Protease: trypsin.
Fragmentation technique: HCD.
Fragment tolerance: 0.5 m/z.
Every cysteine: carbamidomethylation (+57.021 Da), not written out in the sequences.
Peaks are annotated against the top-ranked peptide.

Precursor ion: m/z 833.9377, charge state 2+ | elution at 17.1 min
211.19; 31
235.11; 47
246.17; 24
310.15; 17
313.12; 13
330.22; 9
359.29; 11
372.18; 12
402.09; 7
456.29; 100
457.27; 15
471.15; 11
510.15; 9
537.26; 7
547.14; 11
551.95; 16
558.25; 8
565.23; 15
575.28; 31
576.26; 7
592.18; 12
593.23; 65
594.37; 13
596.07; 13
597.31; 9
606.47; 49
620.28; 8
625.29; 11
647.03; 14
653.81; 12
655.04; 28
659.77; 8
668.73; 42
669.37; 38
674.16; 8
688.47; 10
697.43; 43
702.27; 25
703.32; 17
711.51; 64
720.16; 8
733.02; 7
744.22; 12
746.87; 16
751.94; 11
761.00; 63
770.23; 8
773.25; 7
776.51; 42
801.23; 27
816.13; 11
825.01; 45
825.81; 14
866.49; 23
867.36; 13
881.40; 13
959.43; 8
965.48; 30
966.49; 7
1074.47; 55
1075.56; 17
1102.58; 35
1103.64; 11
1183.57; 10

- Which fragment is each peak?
  246.17,y2
313.12,b3-H2O
359.29,y3
456.29,y4
457.27,y4 iso1
537.26,a5
547.14,b5-H2O
551.95,y10^2+
565.23,b5
575.28,y5-H2O
593.23,y5
594.37,y5 iso1
606.47,b11^2+
620.28,y11^2+
668.73,y12^2+
702.27,b6
711.51,b13^2+
733.02,y13^2+
761.00,b14^2+
773.25,a7
776.51,y14^2+
801.23,b7
825.01,prec-H2O^2+
866.49,y8
867.36,y8 iso1
959.43,b9
965.48,y9
966.49,y9 iso1
1074.47,b10
1075.56,b10 iso1
1102.58,y10
1103.64,y10 iso1
1183.57,a11

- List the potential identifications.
  DSKPHHVSADHPLVK, near certain

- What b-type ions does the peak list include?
  b5, b6, b7, b9, b10, b11, b13 and b14.